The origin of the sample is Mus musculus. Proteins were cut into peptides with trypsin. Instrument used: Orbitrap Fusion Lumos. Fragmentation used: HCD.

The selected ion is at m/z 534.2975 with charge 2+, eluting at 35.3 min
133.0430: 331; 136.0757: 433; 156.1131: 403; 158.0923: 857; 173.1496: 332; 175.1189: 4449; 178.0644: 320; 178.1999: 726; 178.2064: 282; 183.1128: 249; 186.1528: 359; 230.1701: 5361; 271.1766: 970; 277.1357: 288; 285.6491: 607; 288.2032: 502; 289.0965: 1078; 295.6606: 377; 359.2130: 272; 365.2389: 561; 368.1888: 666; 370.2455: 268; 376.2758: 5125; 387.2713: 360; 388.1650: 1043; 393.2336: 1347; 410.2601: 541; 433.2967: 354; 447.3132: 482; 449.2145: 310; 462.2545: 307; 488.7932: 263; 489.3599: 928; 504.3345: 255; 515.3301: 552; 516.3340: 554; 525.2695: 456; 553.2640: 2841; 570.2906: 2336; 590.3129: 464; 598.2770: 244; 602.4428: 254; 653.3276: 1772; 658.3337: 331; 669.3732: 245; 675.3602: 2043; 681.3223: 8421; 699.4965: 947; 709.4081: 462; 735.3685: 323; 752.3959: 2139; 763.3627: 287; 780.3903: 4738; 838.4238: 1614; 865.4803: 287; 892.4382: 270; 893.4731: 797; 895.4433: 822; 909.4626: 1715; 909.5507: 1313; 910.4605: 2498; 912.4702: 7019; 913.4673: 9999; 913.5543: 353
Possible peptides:
1. (tmt)-YC(cam)AGVLR, moderate, 70%
Fragment matches:
m/z 175.1189: y1
m/z 288.2032: y2
m/z 387.2713: y3
m/z 515.3301: y5
m/z 675.3602: y6
m/z 393.2336: b1
m/z 553.2640: b2
m/z 681.3223: b4
m/z 780.3903: b5
m/z 893.4731: b6
m/z 158.0923: y1-17
m/z 271.1766: y2-17
m/z 370.2455: y3-17
m/z 658.3337: y6-17
m/z 365.2389: a1
m/z 525.2695: a2
m/z 653.3276: a4
m/z 752.3959: a5
m/z 865.4803: a6
m/z 289.0965: internal-C(cam)AG
m/z 388.1650: internal-C(cam)AGV
m/z 133.0430: immonium C(cam)
m/z 136.0757: immonium Y
m/z 230.1701: tag ion